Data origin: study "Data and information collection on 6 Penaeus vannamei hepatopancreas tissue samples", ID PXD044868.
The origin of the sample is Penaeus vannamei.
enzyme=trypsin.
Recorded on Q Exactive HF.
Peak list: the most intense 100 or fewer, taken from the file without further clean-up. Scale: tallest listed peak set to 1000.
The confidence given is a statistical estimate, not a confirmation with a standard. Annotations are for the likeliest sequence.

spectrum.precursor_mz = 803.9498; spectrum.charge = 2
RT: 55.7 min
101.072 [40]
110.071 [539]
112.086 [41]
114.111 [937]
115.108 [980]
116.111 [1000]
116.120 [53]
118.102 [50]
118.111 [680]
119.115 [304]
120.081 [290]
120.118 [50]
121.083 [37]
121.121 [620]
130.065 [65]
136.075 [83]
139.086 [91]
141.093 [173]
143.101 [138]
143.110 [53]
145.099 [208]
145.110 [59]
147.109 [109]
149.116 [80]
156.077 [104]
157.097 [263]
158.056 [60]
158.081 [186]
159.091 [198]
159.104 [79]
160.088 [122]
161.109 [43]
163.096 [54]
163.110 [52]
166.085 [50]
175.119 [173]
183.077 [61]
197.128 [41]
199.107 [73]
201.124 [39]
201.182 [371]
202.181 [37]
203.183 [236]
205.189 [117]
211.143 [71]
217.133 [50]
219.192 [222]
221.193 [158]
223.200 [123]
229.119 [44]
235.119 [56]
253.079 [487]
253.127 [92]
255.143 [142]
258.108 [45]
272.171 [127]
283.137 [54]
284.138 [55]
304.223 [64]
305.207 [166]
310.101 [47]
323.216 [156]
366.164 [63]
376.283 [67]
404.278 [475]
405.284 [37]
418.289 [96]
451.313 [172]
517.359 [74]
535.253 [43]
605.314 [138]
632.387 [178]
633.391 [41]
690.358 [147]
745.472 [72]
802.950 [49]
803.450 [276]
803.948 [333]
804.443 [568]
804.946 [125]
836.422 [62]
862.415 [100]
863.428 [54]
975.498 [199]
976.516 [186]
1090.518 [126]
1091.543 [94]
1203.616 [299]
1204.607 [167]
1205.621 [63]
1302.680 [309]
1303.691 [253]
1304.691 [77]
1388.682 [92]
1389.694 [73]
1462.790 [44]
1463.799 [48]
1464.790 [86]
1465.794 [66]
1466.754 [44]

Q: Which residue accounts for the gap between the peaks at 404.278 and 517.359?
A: The two peaks differ by 113.081; this matches leucine or isoleucine (L/I), residue mass 113.084.

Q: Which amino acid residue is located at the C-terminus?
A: Arginine [R].

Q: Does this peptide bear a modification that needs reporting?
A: Yes, it has an iTRAQ 8-plex tag on the N-terminus.

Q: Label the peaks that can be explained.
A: 175.119 [y1], 272.171 [y2], 605.314 [y4], 862.415 [y6], 975.498 [y7], 1090.518 [y8], 1203.616 [y9], 404.278 [b1], 517.359 [b2], 632.387 [b3], 745.472 [b4], 255.143 [y2-NH3], 376.283 [a1], 803.948 [prec²⁺], 101.072 [immonium Q], 112.086 [immonium R-NH3], 159.091 [immonium W], 114.111 [reporter], 115.108 [reporter], 116.111 [reporter], 116.120 [reporter], 118.102 [reporter], 118.111 [reporter], 119.115 [reporter], 120.118 [reporter], 121.121 [reporter], 405.284 [b1 isotope], 633.391 [b3 isotope], 804.443 [prec²⁺ isotope], 804.946 [prec²⁺ 2nd isotope]

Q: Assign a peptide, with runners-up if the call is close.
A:
1) (itraq8)-VLDIQEFWPR, probability 99%

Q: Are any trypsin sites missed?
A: No, none.

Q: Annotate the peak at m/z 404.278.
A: Peak m/z 404.278 -> b1: the first residue (V), charge 1+.

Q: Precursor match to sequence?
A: Theoretical m/z = 803.9484, thus error = +1.8 ppm.